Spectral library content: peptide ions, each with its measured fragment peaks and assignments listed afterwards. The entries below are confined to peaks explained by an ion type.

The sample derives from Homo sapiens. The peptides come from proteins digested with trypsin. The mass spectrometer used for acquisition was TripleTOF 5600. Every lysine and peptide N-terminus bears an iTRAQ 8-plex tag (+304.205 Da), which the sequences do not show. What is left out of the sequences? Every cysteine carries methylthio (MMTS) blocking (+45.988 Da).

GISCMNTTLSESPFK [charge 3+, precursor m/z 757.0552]
217.079 33 SE internal
362.233 83 b1
447.319 58 a2
451.319 100 y1
475.313 67 b2
544.340 25 b3-H2O
562.352 75 b3
598.378 42 y2
695.437 94 y3
711.340 86 b4
782.457 61 y4
814.388 17 a5
842.371 17 b5
1140.510 50 b8-H2O
Reliability: high, 99%

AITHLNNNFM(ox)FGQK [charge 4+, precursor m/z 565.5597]
110.073 57 imm(H)
376.248 71 b1
451.316 100 y1
489.329 28 b2
562.351 24 y2-NH3
572.369 21 b3-H2O
579.386 14 y2
583.321 15 b8-NH3++
590.380 28 b3
636.403 30 y3
727.441 20 b4
783.467 20 y4
1068.621 14 b7
1154.664 13 a8
1182.654 51 b8
1329.739 25 b9
Reliability: high, 99%

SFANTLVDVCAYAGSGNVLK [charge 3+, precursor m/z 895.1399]
136.075 41 imm(Y)
292.132 10 YAG internal
305.212 27 whole tag
392.248 14 b1
435.134 10 DVCA internal
451.322 100 y1
564.394 80 y2
610.353 21 b3
663.464 28 y3
825.443 85 b5
834.544 38 y5
938.511 35 b6
978.584 57 y7
1049.624 17 y8
1135.584 15 b8-NH3
1152.625 67 b8
1471.711 21 b11
Reliability: high, 99%

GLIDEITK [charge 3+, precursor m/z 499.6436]
362.237 30 b1
447.319 18 a2
451.320 100 y1
475.322 49 b2
552.364 44 y2
588.401 30 b3
703.429 22 b4
832.456 17 b5
Reliability: high, 99%

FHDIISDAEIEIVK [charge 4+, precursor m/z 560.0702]
110.070 7 imm(H)
201.085 9 AE internal
215.140 15 EI-CO internal
243.136 15 EI internal
253.094 7 HD internal
305.213 6 whole tag
451.315 100 y1
453.308 10 y5++
500.280 6 b6-H2O++
550.388 60 y2
663.473 7 y3
666.846 27 b9++
704.360 37 b3
792.513 9 y4
817.447 11 b4
930.521 7 b5
1132.597 38 b7
1203.636 14 b8
Reliability: high, 99%